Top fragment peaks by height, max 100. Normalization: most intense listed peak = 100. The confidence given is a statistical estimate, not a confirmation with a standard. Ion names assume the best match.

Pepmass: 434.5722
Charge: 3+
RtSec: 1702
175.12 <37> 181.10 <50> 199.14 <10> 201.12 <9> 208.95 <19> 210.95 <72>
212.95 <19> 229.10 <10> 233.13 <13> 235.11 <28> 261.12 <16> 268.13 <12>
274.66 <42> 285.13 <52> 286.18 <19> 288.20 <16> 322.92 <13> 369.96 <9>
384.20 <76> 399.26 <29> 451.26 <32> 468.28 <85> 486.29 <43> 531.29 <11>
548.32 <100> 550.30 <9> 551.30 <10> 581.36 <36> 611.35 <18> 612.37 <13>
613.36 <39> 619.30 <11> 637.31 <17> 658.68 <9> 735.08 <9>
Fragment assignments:
y1: 175.12
y4²⁺: 274.66
b2: 285.13
y2: 288.20
b3: 384.20
y3: 451.26
y4-NH3: 531.29
y4: 548.32
b6-H2O: 637.31
Best match: FHVPSSVPYIR
Confidence: confident, 99%
Theoretical neutral mass: 1300.6928 Da | Explained intensity: 38% | Cleavages seen: 6 of 10 | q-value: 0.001 | Order taken from the database: F1-H2, P4-V7

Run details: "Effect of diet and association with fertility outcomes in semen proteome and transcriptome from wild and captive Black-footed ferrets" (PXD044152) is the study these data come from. Sample from Mustela nigripes. Semen from wild and captive black-footed ferrets kept on different diets (wild prairie dog diet, control horsemeat diet, vitamin E supplemented diet, carcass diet) was profiled by proteomics and transcriptomics to explore links between diet, captivity and fertility. For proteomics, semen from animals of the same diet group was pooled because protein amounts were small. Recorded for this sample: material: semen (pooled by diet group); method: C18 nanoLC 60 min, Orbitrap Exploris 480, data-dependent acquisition. Digestion: trypsin.